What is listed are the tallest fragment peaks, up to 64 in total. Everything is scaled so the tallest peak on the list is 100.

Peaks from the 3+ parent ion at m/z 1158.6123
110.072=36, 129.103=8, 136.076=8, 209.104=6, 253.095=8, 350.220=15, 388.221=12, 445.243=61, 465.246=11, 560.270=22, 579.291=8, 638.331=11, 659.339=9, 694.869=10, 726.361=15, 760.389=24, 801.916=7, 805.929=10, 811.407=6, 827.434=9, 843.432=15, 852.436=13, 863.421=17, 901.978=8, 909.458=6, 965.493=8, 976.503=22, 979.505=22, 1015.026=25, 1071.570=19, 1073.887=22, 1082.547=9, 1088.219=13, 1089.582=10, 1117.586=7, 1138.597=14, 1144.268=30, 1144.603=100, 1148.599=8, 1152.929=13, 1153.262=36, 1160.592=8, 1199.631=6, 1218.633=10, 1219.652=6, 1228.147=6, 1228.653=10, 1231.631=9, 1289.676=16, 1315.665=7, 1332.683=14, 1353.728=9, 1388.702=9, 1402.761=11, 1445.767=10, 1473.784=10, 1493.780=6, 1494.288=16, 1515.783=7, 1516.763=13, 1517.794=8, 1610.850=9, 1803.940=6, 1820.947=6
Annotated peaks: 445.24 y5, 1153.26 prec-17(3+) M+1, 110.07 immonium H, 1015.03 b18(2+), 760.39 y8, 560.27 y6, 979.51 b17(2+), 976.50 b8, 1071.57 b19(2+), 863.42 b7, 726.36 b6, 350.22 b3, 1332.68 y13, 852.44 b15-18(2+), 1152.93 prec-17(3+), 388.22 y4, 638.33 b11(2+), 465.25 b4, 694.87 b12(2+), 1089.58 b9, 1218.63 b10, 1445.77 y14, 1231.63 y12, 659.34 y7, 827.43 y16(2+), 901.98 b16-18(2+), 1148.60 b21-18(2+), 579.29 b5, 129.10 y1-18, 253.10 int. HD, 1160.59 y11, 801.92 b14-18(2+), 1315.67 y13-17, 1199.63 b22-17(2+), 1820.95 b16, 209.10 int. HA
ID: VIHDNFHIIEGLMTTVHAITATQK[Carbamyl]TVDGPSGK (fairly confident)
Modifications: carbamylation on K24 | Calculated monoisotopic mass: 3472.7773 Da | Intensity explained: 58% | Cleavages seen: 21 of 31 | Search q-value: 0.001 | Order not fixed by the main ion series: V1-H3, M13-V16, T22-K24, P29-K32

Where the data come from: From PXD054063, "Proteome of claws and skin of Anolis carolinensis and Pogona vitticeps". The study covers Anolis carolinensis and Pogona vitticeps. The sample was digested using trypsin. Instrument: Orbitrap Exploris 480, HCD.